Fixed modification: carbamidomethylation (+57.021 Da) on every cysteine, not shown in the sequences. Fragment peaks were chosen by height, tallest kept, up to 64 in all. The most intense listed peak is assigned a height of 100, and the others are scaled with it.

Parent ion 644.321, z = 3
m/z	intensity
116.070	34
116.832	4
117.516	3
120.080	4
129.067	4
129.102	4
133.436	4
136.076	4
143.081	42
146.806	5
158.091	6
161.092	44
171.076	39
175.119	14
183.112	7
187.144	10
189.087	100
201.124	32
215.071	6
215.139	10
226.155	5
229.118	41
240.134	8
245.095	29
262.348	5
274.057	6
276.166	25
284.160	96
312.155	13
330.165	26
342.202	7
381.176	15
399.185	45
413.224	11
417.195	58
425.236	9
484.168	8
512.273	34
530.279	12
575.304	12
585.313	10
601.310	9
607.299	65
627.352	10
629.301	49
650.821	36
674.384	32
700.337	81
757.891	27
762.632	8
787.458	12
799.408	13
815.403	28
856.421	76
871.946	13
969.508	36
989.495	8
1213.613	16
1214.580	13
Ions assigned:
189.087,b2
284.160,b3-H2O
700.337,y6
856.421,y8
607.299,y11^2+
417.195,b4
629.301,y5
399.185,b4-H2O
161.092,a2
229.118,int(LD)
171.076,b2-H2O
969.508,y9
650.821,y12^2+
512.273,b5-H2O
201.124,int(LD-CO)
245.095,int(PM[Oxidation])
815.403,b8
757.891,y14^2+
330.165,int(TLD)
276.166,y2
1213.613,y11
175.119,y1
312.155,int(TLD-H2O)
871.946,y16^2+
799.408,y7
575.304,y11-CH4SO^2+
530.279,b5
413.224,y3
215.139,int(TL)
187.144,int(TL-CO)
342.202,int(LDL)
158.091,y1-NH3
Top hit: STLDLTSPM[Oxidation]LGVASEHTR
Probability correct: 99%
Chemical formula: C80H135N23O30S
Theoretical neutral mass: 1929.9466 Da

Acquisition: The sample under study is from Homo sapiens. Peptide fragmentation: HCD.